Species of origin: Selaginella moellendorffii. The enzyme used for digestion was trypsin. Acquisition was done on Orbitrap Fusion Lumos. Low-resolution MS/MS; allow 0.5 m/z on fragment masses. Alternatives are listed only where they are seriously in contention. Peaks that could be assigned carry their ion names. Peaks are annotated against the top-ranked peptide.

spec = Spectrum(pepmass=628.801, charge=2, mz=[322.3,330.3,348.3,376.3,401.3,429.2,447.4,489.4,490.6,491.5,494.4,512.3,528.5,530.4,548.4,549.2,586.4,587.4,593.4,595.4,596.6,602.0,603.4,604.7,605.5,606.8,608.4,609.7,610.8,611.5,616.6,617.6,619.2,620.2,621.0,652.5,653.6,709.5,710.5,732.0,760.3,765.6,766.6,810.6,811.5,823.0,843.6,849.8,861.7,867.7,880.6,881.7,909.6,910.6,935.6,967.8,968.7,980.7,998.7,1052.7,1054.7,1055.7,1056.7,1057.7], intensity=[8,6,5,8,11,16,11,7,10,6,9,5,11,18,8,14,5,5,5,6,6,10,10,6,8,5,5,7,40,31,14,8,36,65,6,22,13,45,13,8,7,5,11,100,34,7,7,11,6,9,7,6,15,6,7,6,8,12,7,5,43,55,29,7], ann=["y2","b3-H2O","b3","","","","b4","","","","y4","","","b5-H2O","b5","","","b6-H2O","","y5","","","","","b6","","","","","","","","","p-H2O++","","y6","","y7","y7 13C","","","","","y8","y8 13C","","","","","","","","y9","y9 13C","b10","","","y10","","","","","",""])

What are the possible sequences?
EFAVTGGTGDFR
Est. probability: 99%

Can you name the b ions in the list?
b3, b4, b5, b6 and b10.

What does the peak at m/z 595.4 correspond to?
The peak at m/z 595.4 comes from y5, that is, the last 5 residues (TGDFR), charge 1+.